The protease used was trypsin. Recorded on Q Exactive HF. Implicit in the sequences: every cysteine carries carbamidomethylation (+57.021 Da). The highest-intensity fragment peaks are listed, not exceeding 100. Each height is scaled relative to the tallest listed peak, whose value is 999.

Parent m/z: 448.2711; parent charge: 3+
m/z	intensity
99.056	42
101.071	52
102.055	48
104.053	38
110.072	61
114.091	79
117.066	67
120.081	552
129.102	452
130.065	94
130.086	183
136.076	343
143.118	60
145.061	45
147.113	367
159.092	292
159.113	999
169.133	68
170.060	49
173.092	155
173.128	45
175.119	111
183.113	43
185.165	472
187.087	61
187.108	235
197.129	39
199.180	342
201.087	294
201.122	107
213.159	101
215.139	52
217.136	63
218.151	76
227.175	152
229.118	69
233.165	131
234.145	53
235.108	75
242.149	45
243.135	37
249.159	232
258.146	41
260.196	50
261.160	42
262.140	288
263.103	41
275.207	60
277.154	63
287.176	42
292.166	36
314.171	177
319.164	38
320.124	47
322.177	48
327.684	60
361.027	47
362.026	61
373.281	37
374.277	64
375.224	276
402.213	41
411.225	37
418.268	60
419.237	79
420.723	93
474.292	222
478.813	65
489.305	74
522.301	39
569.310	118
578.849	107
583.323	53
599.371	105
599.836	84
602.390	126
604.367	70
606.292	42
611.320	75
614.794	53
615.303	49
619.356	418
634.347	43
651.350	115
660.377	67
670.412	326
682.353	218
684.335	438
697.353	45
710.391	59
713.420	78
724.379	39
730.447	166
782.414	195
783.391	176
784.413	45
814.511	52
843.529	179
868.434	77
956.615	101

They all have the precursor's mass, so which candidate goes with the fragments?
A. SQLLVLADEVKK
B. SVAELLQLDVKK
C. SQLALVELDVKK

B; SVAELLQLDVKK. Series b and y, matched ions: 3 for A, 12 for B and 5 for C.

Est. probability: 0.99
Ions assigned: 147.11 (y1), 275.21 (y2), 374.28 (y3), 489.31 (y4), 602.39 (y5), 730.45 (y6), 843.53 (y7), 956.62 (y8), 478.81 (y8(2+)), 578.85 (y10(2+)), 187.11 (b2), 258.15 (b3), 129.10 (y1-H2O), 130.09 (y1-NH3), 713.42 (y6-NH3), 724.38 (b7-NH3), 159.11 (a2), 314.17 (AEL internal), 101.07 (imm(Q)), 102.06 (imm(E))